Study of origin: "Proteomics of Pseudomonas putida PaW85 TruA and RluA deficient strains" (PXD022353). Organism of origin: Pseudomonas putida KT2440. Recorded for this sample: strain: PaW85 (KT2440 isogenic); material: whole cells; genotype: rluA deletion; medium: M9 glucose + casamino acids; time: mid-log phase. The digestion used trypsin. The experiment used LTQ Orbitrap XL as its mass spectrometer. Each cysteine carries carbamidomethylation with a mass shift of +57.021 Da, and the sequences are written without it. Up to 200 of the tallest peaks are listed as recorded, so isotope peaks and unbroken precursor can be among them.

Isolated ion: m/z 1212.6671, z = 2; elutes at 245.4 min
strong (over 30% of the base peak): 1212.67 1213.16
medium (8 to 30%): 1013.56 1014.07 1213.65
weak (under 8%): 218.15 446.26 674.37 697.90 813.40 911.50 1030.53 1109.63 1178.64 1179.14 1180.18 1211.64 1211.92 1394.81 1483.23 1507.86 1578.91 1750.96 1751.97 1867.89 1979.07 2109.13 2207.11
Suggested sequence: AVIDGLRADVVTLALAGDIDEVAK
Assignment confidence: fairly high, 90%
PTMs: none; Elemental formula: C106H182N28O36; Bond coverage: 9 of 23; Protein match: Sulfate ABC transporter (sbp-II, Q88CK9); Protein positions: 81-104; Protein's organism: Pseudomonas putida; Order not fixed by the main ion series: A1-D4, G5-D9, T12-A14, G17-D18, I19-D20, E21-V22, A23-K24
Peak annotations: 218.15: y2+; 446.26: y4+; 674.37: y6+; 1030.53: y10+; 1013.56: y20++; 911.50: b9+; 1109.63: b11+; 1394.81: b14+; 697.90: b14++; 1507.86: b15+; 1578.91: b16+; 1750.96: b18+; 1979.07: b20+; 1212.67: precursor++; 1014.07: y20++ iso1; 1213.16: precursor++ iso1; 1751.97: b18+ iso1